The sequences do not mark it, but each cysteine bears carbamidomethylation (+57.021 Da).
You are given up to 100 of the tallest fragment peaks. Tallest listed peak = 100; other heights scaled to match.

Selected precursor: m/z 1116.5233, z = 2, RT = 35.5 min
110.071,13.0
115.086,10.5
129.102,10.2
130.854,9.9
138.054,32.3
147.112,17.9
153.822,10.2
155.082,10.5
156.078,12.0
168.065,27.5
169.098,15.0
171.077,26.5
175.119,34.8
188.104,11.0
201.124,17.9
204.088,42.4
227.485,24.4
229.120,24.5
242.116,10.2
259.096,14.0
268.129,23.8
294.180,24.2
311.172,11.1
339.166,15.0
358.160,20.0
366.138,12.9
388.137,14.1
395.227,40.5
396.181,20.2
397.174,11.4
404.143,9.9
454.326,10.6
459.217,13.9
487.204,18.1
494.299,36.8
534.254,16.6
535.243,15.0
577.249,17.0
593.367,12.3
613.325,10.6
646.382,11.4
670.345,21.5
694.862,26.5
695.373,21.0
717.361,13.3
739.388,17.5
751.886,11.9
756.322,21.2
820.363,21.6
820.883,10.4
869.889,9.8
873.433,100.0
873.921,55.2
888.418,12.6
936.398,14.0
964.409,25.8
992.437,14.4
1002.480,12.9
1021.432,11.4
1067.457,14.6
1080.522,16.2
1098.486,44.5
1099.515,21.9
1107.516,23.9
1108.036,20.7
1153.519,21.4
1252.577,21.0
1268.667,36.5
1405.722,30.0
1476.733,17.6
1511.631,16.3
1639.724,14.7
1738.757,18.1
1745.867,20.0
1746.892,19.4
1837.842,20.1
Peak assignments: y1 at 147.112, y2 at 294.180, y3 at 395.227, y4 at 494.299, y5 at 593.367, y12 at 1268.667, y13 at 1405.722, y14 at 1476.733, y17 at 1745.867, y17^2 at 873.433, y19^2 at 1002.480, b2 at 229.120, b3 at 358.160, b4 at 487.204, b9 at 964.409, b10 at 1021.432, b15 at 1511.631, b15^2 at 756.322, b16 at 1639.724, b16^2 at 820.363, b17 at 1738.757, b17^2 at 869.889, b18 at 1837.842, y1-H2O at 129.102, y13-NH3^2 at 694.862, a2 at 201.124, precursor-H2O^2 at 1107.516, precursor-NH3^2 at 1108.036, int. PG at 155.082, int. EEE at 388.137, imm. H at 110.071
Assignment: VEEEPGDAHGGTQGFQVVTFK [99%]
Chemical formula: C98H146N26O34
Precursor error: -7.8 ppm
Intensity explained: 46%
Backbone bonds with an ion: 13 of 20
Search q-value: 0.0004
Source protein: Sodium/hydrogen exchanger (SLC9A3, F1MU00)
Location: 30-50
Species: Bos taurus
Measured neutral mass: 2231.032 Da
Termini: one end was not made by the enzyme
Residues whose order the peaks leave open: V1-E2, P5-D7, G11-F15

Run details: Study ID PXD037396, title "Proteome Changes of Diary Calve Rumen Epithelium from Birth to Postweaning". The sample was obtained from Bos taurus. Recorded for this sample: strain: Holstein; material: rumen epithelium. Proteolysis: trypsin. Fragmentation by HCD; spectra measured on Q Exactive HF.